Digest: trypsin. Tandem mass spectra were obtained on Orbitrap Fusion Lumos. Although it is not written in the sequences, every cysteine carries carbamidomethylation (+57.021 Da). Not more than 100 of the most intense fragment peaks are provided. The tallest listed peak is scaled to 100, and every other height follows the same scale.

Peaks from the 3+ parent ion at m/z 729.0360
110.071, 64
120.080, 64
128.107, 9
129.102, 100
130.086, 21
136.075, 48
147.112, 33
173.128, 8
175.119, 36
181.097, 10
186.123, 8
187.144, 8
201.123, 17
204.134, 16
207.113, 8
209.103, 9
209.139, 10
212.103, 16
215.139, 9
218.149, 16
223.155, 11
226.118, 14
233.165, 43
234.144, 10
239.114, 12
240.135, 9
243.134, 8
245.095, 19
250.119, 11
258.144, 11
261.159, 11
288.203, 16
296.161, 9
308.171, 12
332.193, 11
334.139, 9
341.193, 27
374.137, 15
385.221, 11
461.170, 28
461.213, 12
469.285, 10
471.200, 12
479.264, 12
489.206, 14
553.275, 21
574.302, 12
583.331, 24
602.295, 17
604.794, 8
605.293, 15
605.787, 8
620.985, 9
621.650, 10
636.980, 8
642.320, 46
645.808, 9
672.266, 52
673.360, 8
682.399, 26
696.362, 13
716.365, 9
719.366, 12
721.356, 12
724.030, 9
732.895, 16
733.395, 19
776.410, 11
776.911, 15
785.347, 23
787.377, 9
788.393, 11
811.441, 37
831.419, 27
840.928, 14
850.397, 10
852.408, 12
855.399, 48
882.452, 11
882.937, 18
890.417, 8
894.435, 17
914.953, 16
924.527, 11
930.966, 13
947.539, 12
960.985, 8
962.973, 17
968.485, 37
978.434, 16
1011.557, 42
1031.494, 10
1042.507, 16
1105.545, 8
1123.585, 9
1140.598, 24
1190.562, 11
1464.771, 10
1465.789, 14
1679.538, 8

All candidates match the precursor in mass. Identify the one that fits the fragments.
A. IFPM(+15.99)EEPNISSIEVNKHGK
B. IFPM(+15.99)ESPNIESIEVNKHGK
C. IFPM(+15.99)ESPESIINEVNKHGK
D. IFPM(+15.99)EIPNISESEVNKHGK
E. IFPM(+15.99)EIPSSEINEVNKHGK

Which one? B, IFPM(+15.99)ESPNIESIEVNKHGK. Matched b and y fragment ions: 13 for A, 16 for B, 13 for C, 11 for D and 11 for E.

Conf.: very strong
Ions assigned: 110.071 Imm-H, 120.080 Imm-F, 129.102 y1-H2O, 130.086 y1-NH3, 147.112 y1, 186.123 y2-H2O, 204.134 y2, 233.165 a2, 261.159 b2, 341.193 y3, 374.137 int(PM(+15.99)E), 461.170 int(PM(+15.99)ES), 469.285 y4, 583.331 y5, 642.320 y17³⁺, 672.266 int(PM(+15.99)ESPN), 682.399 y6, 732.895 y13²⁺, 733.395 y13²⁺ M+1, 776.410 y14²⁺, 776.911 y14²⁺ M+1, 811.441 y7, 840.928 y15²⁺, 924.527 y8, 962.973 y17²⁺, 1011.557 y9, 1140.598 y10, 1464.771 y13
Probably co-isolated: YSTHIFNDFNAK (2+), giving 218.149 y2, 332.193 y3, 479.264 y4, 489.206 b4, 602.295 b5, 855.399 y7, 968.485 y8, 978.434 b8, 1105.545 y9